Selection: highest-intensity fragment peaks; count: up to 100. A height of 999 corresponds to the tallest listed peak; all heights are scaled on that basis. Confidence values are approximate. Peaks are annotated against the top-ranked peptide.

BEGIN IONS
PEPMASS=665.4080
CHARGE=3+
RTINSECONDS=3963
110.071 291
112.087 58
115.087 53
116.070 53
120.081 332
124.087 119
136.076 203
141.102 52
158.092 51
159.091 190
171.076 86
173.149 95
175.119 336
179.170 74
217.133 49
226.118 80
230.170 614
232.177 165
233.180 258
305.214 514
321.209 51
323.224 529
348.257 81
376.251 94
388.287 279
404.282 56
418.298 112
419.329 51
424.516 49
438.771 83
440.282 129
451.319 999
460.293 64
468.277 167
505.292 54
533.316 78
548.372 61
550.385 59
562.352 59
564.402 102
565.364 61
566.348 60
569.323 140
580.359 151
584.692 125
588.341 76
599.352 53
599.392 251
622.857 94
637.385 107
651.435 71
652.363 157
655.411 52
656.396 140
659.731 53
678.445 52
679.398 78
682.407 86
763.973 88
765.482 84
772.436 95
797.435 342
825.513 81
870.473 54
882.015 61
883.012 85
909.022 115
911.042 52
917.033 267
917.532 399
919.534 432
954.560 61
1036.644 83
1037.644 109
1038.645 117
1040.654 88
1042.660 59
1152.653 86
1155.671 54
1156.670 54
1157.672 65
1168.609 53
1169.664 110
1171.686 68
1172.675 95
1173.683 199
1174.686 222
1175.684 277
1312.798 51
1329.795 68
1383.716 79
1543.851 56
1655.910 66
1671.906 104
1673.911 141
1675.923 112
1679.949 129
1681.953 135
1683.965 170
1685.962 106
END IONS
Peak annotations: 451.32: y1, 564.40: y2, 651.44: y3, 765.48: y4, 599.39: y5 2+, 1312.80: y6, 763.97: y8 2+, 468.28: b1, 569.32: b2, 682.41: b3, 797.44: b4, 440.28: a1, 659.73: p-NH3 3+, 136.08: imm(Y), 305.21: tag ion
Candidates: {"(+304.21)-YTLN(+0.98)K(+304.21)NSLK(+304.21)": "99%"}
Modifications: a TMTpro tag on the N-terminus, deamidation on N4, a TMTpro tag on K5 and a TMTpro tag on K9 | Calculated monoisotopic mass: 1993.2030 Da | Intensity explained: 24% | Bond coverage: 8 of 8 | Protein: Apolipoprotein B-100 (APOB, P04114) | Position in protein: 1287-1295 | Protein's organism: Homo sapiens | Measured neutral mass: 1993.202 Da | Order not shown by the fragments: none

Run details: Derived from Homo sapiens. For digestion, trypsin was used. Peptides were fragmented with HCD and the spectra were recorded on Orbitrap Exploris 480.